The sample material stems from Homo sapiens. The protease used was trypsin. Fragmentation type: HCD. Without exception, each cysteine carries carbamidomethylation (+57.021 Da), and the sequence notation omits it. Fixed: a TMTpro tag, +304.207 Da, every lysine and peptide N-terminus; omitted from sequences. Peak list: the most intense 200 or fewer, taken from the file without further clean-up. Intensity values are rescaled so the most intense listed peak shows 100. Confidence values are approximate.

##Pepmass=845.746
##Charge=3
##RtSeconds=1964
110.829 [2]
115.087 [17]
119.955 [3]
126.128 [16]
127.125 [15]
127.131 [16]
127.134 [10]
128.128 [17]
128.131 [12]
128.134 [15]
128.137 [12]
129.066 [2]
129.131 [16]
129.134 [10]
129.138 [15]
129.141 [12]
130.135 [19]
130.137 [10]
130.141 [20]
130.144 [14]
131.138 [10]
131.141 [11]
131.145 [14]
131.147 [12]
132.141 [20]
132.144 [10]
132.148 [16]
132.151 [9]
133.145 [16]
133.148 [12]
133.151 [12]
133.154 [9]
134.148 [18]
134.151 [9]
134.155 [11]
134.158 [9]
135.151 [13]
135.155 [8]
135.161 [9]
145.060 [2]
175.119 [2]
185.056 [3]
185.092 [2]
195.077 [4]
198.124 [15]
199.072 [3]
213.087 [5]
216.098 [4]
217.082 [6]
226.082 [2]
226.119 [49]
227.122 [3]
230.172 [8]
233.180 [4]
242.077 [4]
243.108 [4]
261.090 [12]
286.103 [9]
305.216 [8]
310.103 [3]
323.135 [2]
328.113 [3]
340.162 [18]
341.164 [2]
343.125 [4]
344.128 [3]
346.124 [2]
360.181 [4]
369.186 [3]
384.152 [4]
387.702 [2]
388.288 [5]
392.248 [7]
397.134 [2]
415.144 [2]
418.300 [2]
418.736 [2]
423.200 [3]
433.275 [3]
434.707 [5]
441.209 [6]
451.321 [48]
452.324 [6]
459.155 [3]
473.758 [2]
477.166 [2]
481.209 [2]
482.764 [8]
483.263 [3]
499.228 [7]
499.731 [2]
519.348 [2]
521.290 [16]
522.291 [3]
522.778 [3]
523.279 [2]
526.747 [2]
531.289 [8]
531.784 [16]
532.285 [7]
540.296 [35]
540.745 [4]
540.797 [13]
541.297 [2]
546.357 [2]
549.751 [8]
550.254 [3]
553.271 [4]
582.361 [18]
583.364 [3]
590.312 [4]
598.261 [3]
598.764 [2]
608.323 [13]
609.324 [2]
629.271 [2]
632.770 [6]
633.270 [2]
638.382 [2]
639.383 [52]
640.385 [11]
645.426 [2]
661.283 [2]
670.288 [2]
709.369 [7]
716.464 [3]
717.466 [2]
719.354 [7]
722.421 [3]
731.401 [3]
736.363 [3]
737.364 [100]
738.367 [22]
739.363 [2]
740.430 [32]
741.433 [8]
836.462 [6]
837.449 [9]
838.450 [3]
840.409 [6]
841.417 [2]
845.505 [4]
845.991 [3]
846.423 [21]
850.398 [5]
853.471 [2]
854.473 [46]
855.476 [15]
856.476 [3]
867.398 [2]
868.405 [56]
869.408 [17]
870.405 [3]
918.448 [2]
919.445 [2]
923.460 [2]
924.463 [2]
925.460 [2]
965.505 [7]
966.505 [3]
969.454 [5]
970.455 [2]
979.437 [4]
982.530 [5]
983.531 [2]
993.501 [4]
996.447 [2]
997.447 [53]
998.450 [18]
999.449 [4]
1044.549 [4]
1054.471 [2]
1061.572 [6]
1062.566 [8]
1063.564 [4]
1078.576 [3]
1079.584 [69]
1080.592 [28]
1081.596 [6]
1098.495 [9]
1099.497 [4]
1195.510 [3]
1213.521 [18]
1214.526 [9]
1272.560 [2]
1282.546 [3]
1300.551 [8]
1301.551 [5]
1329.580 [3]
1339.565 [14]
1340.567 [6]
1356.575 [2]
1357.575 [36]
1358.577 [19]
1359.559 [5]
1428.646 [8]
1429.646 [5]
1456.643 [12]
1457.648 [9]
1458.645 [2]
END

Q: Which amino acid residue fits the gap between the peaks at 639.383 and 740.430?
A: The gap comes to 101.047. The residue that fits is threonine (T), residue mass 101.048.

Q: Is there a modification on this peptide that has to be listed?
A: No.

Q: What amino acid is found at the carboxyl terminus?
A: K (lysine).

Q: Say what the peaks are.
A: 451.32 [y1 +K], 582.36 [y2 +M], 639.38 [y3 +G], 740.43 [y4 +T], 854.47 [y5 +N], 982.53 [y6 +Q], 1079.58 [y7 +P], 540.30 [y7^2], 392.25 [b1 +S], 521.29 [b2 +E], 608.32 [b3 +S], 737.36 [b4 +E], 868.41 [b5 +M], 997.45 [b6 +E], 1098.50 [b7 +T], 1213.52 [b8 +D], 1300.55 [b9 +S], 1357.58 [b10 +G], 1456.64 [b11 +V], 722.42 [y4-18], 836.46 [y5-18], 837.45 [y5-17], 418.74 [y5-18^2], 965.51 [y6-17], 482.76 [y6-18^2], 1061.57 [y7-18], 1062.57 [y7-17], 531.29 [y7-18^2], 531.78 [y7-17^2], 590.31 [b3-18], 719.35 [b4-18], 850.40 [b5-18], 979.44 [b6-18], 1195.51 [b8-18], 1282.55 [b9-18], 1339.57 [b10-18], 709.37 [a4], 840.41 [a5], 969.45 [a6], 1272.56 [a9], 1329.58 [a10], 1428.65 [a11], 145.06 [internal SG], 198.12 [internal PQ-28], 199.07 [internal ES-18], 216.10 [internal NT], 217.08 [internal ES], 226.12 [internal PQ], 243.11 [internal QN], 261.09 [internal EM], 328.11 [internal ESE-18], 340.16 [internal PQN], 346.12 [internal ESE], 441.21 [internal PQNT], 477.17 [internal ESEM], 629.27 [internal PQNTGM], 305.22 [cleaved tag], 126.13 [reporter], 127.13 [reporter], 127.13 [reporter], 127.13 [reporter], 128.13 [reporter], 128.13 [reporter], 128.13 [reporter], 128.14 [reporter], 129.13 [reporter], 129.13 [reporter], 129.14 [reporter], 129.14 [reporter], 130.14 [reporter], 130.14 [reporter], 130.14 [reporter], 130.14 [reporter], 131.14 [reporter], 131.14 [reporter], 131.15 [reporter], 131.15 [reporter], 132.14 [reporter], 132.14 [reporter], 132.15 [reporter], 132.15 [reporter], 133.15 [reporter], 133.15 [reporter], 133.15 [reporter], 133.15 [reporter], 134.15 [reporter], 134.15 [reporter], 134.16 [reporter], 134.16 [reporter], 135.15 [reporter], 135.16 [reporter], 135.16 [reporter], 227.12 [internal PQ 13C], 341.16 [internal PQN 13C], 452.32 [y1 13C], 483.26 [y6-18^2 13C], 522.29 [b2 13C], 532.29 [y7-17^2 13C], 540.80 [y7^2 13C], 541.30 [y7^2 13C2], 583.36 [y2 13C], 609.32 [b3 13C], 640.39 [y3 13C], 738.37 [b4 13C], 741.43 [y4 13C], 838.45 [y5-17 13C], 841.42 [a5 13C], 855.48 [y5 13C], 856.48 [y5 13C2], 869.41 [b5 13C], 870.41 [b5 13C2], 966.51 [y6-17 13C], 970.46 [a6 13C], 983.53 [y6 13C], 998.45 [b6 13C], 999.45 [b6 13C2], 1063.56 [y7-17 13C], 1080.59 [y7 13C], 1081.60 [y7 13C2], 1099.50 [b7 13C], 1214.53 [b8 13C], 1301.55 [b9 13C], 1340.57 [b10-18 13C], 1358.58 [b10 13C], 1429.65 [a11 13C], 1457.65 [b11 13C], 1458.65 [b11 13C2]

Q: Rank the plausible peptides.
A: SESEMETDSGVPQNTGMK
Probability correct: 99%